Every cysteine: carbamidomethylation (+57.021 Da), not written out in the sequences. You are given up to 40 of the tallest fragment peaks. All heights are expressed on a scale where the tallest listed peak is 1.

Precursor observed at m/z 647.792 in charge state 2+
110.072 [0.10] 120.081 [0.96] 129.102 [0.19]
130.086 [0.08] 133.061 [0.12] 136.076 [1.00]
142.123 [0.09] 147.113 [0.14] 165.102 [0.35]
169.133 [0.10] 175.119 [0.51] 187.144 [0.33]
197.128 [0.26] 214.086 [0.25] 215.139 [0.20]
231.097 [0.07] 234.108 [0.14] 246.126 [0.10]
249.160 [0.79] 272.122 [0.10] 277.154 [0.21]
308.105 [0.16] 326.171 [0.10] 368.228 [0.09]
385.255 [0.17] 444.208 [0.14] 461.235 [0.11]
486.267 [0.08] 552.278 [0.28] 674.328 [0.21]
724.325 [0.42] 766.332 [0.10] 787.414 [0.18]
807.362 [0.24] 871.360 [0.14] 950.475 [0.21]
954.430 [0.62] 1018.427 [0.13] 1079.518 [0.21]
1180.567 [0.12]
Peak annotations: 175.119 = y1 +R, 552.278 = y4 +YVD, 724.325 = y6 +GD, 871.360 = y7 +M[Oxidation], 1018.427 = y8 +F, 277.154 = b2 +YI, 807.362 = y7-CH4SO, 954.430 = y8-CH4SO, 249.160 = a2, 120.081 = imm. F, 136.076 = imm. Y
Hits:
#1 YIFM[Oxidation]GDYVDR	0.60
#2 YLFM[Oxidation]GDYVDR	0.40
I/L variants: identical fragment masses.
Observed mass: 1293.569 Da

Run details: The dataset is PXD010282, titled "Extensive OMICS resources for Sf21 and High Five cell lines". Species in the dataset: Spodoptera frugiperda and Trichoplusia ni. The sample: strain: Sf21; material: cells; extract: tryptic peptides, high pH reversed-phase prefractionated; method: MaxQuant Andromeda peak list, HCD FTMS. Proteolysis was carried out with trypsin. Fragment peaks have been charge-reduced to 1+ wherever their charge could be determined.